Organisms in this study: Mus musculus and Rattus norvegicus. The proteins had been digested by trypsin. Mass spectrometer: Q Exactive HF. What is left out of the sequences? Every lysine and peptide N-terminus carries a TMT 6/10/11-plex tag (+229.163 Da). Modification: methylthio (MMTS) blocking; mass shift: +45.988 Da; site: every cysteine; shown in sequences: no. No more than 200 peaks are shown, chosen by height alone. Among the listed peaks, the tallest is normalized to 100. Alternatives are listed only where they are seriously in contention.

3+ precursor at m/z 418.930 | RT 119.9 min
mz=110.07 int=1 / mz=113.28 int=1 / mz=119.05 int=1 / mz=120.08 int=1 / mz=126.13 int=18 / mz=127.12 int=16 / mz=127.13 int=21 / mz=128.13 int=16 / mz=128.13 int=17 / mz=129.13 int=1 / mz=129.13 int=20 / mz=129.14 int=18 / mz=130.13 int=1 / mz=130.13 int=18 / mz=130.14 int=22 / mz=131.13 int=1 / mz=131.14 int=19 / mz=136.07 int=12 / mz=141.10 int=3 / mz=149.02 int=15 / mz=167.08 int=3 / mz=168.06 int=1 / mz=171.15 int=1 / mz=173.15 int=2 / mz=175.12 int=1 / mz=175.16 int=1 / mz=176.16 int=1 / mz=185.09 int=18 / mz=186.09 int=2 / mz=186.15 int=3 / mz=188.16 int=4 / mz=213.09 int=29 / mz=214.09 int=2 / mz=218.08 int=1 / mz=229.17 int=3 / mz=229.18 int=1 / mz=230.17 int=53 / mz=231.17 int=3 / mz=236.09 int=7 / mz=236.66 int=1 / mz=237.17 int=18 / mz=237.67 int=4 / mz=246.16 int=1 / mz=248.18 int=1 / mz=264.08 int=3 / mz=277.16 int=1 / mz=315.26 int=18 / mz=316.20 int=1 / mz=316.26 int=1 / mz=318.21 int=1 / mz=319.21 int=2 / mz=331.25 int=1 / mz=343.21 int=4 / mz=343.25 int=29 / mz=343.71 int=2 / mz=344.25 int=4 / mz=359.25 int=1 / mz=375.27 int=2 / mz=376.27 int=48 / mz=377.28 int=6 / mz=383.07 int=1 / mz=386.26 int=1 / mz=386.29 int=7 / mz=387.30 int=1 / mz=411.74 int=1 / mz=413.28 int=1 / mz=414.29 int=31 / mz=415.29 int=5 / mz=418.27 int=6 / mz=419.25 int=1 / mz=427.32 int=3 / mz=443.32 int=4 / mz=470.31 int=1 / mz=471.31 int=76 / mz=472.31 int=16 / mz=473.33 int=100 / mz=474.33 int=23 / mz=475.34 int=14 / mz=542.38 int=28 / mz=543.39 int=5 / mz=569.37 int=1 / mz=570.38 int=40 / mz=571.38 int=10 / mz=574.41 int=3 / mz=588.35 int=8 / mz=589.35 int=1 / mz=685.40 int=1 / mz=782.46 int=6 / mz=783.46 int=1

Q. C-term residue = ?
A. Lysine, written K.

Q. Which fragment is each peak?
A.
m/z 126.13: tag reporter
m/z 127.12: tag reporter
m/z 127.13: tag reporter
m/z 128.13: tag reporter
m/z 128.13: tag reporter
m/z 129.13: tag reporter
m/z 129.13: tag reporter
m/z 129.14: tag reporter
m/z 130.13: tag reporter
m/z 130.13: tag reporter
m/z 130.14: tag reporter
m/z 131.13: tag reporter
m/z 131.14: tag reporter
m/z 185.09: PD-CO internal
m/z 186.09: PD-CO internal+i
m/z 213.09: PD internal
m/z 214.09: PD internal+i
m/z 230.17: intact tag
m/z 231.17: intact tag+i
m/z 237.17: y2^2
m/z 237.67: y2^2+i
m/z 315.26: a1
m/z 316.26: a1+i
m/z 343.21: y4^2
m/z 343.25: b1
m/z 343.71: y4^2+i
m/z 344.25: b1+i
m/z 359.25: y1-NH3
m/z 376.27: y1
m/z 377.28: y1+i
m/z 386.29: a2
m/z 387.30: a2+i
m/z 414.29: b2
m/z 415.29: b2+i
m/z 443.32: a3
m/z 471.31: b3
m/z 472.31: b3+i
m/z 473.33: y2
m/z 474.33: y2+i
m/z 542.38: a4
m/z 543.39: a4+i
m/z 570.38: b4
m/z 571.38: b4+i
m/z 588.35: y3
m/z 589.35: y3+i
m/z 685.40: y4
m/z 782.46: b6
m/z 783.46: b6+i

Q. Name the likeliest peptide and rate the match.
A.
#1 LAGVPDPK, confident

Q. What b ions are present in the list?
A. b1, b2, b3, b4 and b6.